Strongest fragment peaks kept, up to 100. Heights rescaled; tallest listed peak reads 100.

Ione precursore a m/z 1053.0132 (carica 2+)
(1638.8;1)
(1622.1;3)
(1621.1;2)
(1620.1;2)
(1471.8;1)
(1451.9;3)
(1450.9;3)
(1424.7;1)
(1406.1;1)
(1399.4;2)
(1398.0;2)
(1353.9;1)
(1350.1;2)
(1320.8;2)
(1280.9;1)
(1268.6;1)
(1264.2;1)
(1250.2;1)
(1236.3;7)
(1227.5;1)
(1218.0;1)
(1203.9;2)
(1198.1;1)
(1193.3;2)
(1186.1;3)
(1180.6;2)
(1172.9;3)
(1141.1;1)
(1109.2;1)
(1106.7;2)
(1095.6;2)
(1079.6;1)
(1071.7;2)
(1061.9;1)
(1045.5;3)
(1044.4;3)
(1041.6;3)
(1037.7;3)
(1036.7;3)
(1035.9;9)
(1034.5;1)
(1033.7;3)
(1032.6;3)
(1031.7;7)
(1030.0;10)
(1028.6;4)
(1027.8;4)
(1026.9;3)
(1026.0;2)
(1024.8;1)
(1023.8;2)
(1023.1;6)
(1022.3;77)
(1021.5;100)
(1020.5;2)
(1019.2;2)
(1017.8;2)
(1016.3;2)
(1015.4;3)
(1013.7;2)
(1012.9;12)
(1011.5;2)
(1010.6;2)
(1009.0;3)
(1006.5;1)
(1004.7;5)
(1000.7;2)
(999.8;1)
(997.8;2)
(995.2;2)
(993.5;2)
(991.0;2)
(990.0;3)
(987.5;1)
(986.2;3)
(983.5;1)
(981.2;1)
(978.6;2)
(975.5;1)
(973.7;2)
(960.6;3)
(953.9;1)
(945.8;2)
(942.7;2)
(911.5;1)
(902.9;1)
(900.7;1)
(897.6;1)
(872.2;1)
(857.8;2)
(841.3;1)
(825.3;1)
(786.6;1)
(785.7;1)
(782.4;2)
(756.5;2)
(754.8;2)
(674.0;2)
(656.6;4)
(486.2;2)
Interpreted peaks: {"656.6": "y6+"}
Proposed peptide: LRDELENM[+15.9949]SSEEAVPLTR
Estimated confidence: 90%
Elemental formula: C86H145N25O34S
Mass error: +0.6 ppm
Share of listed intensity explained: 1%
Bond coverage: 1 of 17
Observed mass: 2104.012 Da

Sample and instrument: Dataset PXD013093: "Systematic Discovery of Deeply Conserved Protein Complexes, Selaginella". Source species: Selaginella moellendorffii. Sample conditions: run type: fraction series; material: green tissue; extract: native protein extract, size exclusion chromatography; fraction: SEC fraction 05. Protease used: trypsin. The instrument used was Orbitrap Fusion Lumos. Fragments were measured at unit resolution, so match them within 0.5 m/z.